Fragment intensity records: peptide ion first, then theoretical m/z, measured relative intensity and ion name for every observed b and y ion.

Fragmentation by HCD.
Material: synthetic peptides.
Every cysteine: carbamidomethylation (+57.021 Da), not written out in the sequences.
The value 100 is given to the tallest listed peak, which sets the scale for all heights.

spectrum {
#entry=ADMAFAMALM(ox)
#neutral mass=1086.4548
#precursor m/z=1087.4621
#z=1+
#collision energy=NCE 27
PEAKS
166.053,26 <y1>
279.137,46 <y2>
318.112,19 <b3>
350.174,20 <y3>
389.149,30 <b4>
481.215,47 <y4>
536.217,43 <b5>
552.252,31 <y5>
607.254,100 <b6>
699.320,12 <y6>
738.295,68 <b7>
770.358,3 <y7>
809.332,63 <b8>
922.416,12 <b9>
}

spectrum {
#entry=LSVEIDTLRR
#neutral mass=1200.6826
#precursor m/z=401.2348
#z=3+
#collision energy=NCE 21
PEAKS
175.119,1 <y1>
201.123,9 <b2>
273.180,5 <y4 2+>
387.235,7 <y6 2+>
451.756,20 <y7 2+>
501.291,69 <y8 2+>
544.807,100 <y9 2+>
}

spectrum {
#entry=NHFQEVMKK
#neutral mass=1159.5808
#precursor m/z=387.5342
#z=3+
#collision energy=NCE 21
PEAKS
147.113,14 <y1>
203.628,5 <y3 2+>
252.109,41 <b2>
253.162,29 <y4 2+>
264.122,10 <b4 2+>
275.208,17 <y2>
317.683,4 <y5 2+>
328.643,15 <b5 2+>
378.177,3 <b6 2+>
381.713,4 <y6 2+>
399.178,24 <b3>
406.248,100 <y3>
455.247,57 <y7 2+>
505.317,52 <y4>
507.745,2 <b8 2+>
523.776,27 <y8 2+>
527.236,47 <b4>
634.359,29 <y5>
656.279,75 <b5>
755.347,7 <b6>
762.418,2 <y6>
886.388,4 <b7>
}

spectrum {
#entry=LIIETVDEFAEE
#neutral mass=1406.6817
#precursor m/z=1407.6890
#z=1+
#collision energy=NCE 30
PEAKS
227.175,100 <b2>
340.259,46 <b3>
469.302,46 <b4>
570.350,52 <b5>
669.418,18 <b6>
784.445,34 <b7>
913.488,30 <b8>
}

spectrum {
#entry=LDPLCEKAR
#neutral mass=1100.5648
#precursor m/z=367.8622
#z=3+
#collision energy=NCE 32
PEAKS
175.119,23 <y1>
229.118,17 <b2>
246.156,14 <y2>
326.171,2 <b3>
332.166,26 <y5 2+>
374.251,22 <y3>
388.708,29 <y6 2+>
437.234,35 <y7 2+>
494.748,1 <y8 2+>
503.294,30 <y4>
663.324,100 <y5>
776.408,45 <y6>
}

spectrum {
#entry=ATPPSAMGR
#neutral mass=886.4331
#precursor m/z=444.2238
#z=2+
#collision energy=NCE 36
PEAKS
173.092,5 <b2>
175.119,10 <y1>
232.140,2 <y2>
309.655,41 <y6 2+>
358.181,34 <y7 2+>
363.181,4 <y3>
434.218,10 <y4>
521.250,35 <y5>
618.303,100 <y6>
715.356,21 <y7>
}